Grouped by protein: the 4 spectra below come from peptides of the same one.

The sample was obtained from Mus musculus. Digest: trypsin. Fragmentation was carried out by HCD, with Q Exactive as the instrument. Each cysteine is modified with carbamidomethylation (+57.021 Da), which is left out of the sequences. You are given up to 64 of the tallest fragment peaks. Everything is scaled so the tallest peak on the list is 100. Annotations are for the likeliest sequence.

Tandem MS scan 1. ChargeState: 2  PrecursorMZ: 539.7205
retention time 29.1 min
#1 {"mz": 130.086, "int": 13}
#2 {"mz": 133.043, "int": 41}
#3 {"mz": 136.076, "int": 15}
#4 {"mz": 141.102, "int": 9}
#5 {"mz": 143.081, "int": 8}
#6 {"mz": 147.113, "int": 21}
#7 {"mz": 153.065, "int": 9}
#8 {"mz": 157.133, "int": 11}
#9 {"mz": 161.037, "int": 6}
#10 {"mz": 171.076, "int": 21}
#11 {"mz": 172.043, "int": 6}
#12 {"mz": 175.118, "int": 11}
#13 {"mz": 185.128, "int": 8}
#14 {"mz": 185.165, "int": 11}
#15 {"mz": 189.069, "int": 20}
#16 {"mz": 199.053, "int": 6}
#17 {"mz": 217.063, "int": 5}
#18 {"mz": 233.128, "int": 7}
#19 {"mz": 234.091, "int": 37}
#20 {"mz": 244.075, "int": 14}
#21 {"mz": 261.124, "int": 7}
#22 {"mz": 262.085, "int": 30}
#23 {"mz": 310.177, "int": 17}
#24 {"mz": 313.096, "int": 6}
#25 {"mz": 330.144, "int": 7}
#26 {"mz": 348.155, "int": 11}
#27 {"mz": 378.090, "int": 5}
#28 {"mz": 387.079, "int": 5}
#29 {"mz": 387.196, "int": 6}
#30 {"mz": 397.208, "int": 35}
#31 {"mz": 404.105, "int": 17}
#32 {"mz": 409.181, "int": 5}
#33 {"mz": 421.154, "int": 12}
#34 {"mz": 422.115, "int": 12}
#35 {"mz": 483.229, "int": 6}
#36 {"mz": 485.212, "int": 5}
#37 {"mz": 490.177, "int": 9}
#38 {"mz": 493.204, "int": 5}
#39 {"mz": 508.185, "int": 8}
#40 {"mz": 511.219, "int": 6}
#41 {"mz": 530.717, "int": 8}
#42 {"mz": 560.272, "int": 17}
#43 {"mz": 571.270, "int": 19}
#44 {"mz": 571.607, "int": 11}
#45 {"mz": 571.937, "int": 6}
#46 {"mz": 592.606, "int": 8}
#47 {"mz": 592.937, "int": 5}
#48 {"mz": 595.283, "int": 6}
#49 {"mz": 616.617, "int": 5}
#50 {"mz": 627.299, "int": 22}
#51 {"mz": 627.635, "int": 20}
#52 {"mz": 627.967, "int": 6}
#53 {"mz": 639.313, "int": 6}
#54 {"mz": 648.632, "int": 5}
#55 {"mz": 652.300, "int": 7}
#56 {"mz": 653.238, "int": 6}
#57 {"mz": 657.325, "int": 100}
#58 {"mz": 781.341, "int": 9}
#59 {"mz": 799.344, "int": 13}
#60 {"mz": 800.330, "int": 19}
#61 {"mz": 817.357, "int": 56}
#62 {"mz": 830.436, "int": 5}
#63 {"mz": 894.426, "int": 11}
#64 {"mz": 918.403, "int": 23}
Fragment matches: y1 (147.11) | y2 (310.18) | y3 (397.21) | y4 (560.27) | y5 (657.33) | y6 (817.36) | y6²⁺ (409.18) | y7 (918.40) | b2 (262.09) | b3 (422.12) | y1-NH3 (130.09) | y5-H2O (639.31) | y6-H2O (799.34) | y6-NH3 (800.33) | b2-H2O (244.08) | b3-H2O (404.11) | a1 (133.04) | a2 (234.09) | parent-H2O²⁺ (530.72) | internal PY-CO (233.13) | internal PY (261.12) | internal PYS-H2O (330.14) | internal PYS (348.16) | internal CPY (421.15) | internal CPYS (508.19) | internal PYSY (511.22) | immonium Y (136.08)
ID: CTCPYSYK 99%

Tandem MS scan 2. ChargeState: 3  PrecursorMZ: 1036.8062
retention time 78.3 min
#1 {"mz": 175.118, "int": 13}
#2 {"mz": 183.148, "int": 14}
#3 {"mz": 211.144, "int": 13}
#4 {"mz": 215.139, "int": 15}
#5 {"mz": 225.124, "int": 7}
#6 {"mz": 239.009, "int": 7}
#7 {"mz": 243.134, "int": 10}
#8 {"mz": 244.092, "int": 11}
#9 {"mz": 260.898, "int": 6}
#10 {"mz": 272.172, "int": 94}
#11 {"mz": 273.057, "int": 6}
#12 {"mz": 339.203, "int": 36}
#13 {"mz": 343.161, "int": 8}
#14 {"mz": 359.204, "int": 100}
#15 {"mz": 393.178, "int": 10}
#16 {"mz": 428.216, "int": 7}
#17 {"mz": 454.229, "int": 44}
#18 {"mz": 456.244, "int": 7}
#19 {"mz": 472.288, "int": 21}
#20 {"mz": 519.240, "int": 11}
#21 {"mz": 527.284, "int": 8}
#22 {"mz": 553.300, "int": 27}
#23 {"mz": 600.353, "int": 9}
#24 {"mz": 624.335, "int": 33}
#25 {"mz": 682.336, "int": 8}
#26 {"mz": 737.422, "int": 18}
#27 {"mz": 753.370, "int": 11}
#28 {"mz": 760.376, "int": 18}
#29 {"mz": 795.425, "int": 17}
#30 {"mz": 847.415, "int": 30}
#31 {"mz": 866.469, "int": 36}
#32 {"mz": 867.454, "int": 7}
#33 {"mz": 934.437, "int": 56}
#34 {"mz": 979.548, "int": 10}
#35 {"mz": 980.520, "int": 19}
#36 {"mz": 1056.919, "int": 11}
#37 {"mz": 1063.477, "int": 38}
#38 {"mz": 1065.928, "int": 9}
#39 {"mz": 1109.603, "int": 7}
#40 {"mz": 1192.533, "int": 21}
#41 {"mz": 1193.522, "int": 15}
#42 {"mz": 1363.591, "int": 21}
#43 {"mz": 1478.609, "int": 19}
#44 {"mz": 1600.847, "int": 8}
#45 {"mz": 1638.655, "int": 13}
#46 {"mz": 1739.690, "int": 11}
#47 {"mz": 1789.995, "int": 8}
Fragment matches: y1 (175.12) | y2 (272.17) | y3 (359.20) | y4 (472.29) | y5 (600.35) | y6 (760.38) | y7 (847.42) | y8 (934.44) | y9 (1063.48) | y10 (1192.53) | y12 (1363.59) | y13 (1478.61) | y14 (1638.66) | y15 (1739.69) | b2 (243.13) | b7 (795.43) | b8 (866.47) | b9 (979.55) | y18-NH3²⁺ (1056.92) | b2-H2O (225.12) | a2 (215.14) | internal IP-CO (183.15) | internal IP (211.14) | internal QD (244.09) | internal PIQ (339.20) | internal QDV (343.16) | internal AIQD (428.22) | internal PIQD (454.23) | internal IQDV (456.24) | internal PIQDV (553.30) | internal PIQDVA (624.34)
ID: EIPIQDVAIQDFTCDGNEESSCQLSPR 99%

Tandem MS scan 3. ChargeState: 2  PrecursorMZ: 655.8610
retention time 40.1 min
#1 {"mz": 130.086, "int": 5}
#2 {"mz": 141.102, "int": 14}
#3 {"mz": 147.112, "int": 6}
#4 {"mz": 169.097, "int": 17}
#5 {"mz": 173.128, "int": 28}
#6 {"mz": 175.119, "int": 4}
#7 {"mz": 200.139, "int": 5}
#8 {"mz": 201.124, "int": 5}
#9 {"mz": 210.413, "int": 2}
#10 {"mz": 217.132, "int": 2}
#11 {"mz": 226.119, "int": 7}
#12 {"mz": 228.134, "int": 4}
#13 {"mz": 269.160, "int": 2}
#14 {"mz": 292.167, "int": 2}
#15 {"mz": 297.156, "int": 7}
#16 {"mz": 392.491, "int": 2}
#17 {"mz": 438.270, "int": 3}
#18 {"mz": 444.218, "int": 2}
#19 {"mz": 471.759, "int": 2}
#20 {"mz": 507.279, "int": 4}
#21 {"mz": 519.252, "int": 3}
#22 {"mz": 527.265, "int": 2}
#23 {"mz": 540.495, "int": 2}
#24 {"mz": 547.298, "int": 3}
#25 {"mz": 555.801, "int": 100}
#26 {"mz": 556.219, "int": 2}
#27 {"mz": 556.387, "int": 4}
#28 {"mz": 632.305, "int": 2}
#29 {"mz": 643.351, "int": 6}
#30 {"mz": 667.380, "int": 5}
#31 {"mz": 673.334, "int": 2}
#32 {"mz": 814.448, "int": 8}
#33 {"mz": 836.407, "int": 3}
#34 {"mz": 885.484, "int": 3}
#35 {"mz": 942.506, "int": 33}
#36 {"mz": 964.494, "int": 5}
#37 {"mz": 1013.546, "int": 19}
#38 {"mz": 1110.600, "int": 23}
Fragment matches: y1 (147.11) | y3 (438.27) | y5 (667.38) | y6 (814.45) | y7 (885.48) | y8 (942.51) | y8²⁺ (471.76) | y9 (1013.55) | y9²⁺ (507.28) | y10 (1110.60) | y10²⁺ (555.80) | b2 (201.12) | y1-NH3 (130.09) | a2 (173.13) | internal PA-CO (141.10) | internal PA (169.10) | internal PAG (226.12) | internal YK (292.17) | internal PAGA (297.16)
ID: SIPAGAFTQYKK 99%

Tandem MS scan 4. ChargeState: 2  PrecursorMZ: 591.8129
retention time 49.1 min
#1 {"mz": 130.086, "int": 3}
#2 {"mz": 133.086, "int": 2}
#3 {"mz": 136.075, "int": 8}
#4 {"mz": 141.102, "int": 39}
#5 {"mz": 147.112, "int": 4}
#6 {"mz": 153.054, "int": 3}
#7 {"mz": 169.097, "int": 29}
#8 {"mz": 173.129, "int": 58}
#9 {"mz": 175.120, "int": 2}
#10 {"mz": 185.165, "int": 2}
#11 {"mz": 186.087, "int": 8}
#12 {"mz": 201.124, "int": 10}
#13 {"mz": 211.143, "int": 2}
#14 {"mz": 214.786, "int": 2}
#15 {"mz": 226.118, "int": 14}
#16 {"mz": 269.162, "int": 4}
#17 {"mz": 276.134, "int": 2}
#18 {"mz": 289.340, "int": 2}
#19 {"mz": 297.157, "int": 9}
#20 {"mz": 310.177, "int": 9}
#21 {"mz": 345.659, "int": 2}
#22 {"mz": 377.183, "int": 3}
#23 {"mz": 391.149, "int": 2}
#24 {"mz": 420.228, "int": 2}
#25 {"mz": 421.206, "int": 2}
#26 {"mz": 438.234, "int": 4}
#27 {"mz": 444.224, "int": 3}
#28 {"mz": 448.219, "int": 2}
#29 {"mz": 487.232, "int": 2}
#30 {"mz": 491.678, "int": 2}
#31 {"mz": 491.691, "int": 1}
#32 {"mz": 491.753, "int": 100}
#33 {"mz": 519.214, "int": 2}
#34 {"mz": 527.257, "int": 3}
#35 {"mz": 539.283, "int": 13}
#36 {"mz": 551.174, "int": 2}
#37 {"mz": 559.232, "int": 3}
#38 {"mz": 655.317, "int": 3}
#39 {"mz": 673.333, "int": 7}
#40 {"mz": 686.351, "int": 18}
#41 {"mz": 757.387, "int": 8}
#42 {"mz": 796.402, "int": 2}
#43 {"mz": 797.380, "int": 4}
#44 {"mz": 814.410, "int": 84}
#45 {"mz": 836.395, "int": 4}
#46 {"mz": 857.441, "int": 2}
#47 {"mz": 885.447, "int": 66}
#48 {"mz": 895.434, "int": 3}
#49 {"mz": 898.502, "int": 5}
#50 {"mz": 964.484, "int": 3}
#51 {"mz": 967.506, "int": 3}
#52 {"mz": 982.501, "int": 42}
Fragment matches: y1 (147.11) | y2 (310.18) | y3 (438.23) | y4 (539.28) | y5 (686.35) | y6 (757.39) | y7 (814.41) | y8 (885.45) | y9 (982.50) | y9²⁺ (491.75) | b2 (201.12) | y1-NH3 (130.09) | y3-NH3 (421.21) | y7-H2O (796.40) | y7-NH3 (797.38) | y9-H2O (964.48) | a2 (173.13) | internal PA-CO (141.10) | internal PA (169.10) | internal IP (211.14) | internal PAG (226.12) | internal GAF (276.13) | internal PAGA (297.16) | internal FTQ (377.18) | internal PAGAF (444.22) | internal AFTQ (448.22) | immonium Y (136.08)
ID: SIPAGAFTQYK 99%

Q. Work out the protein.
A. Slit homolog 3 protein (Slit3, Q9WVB4).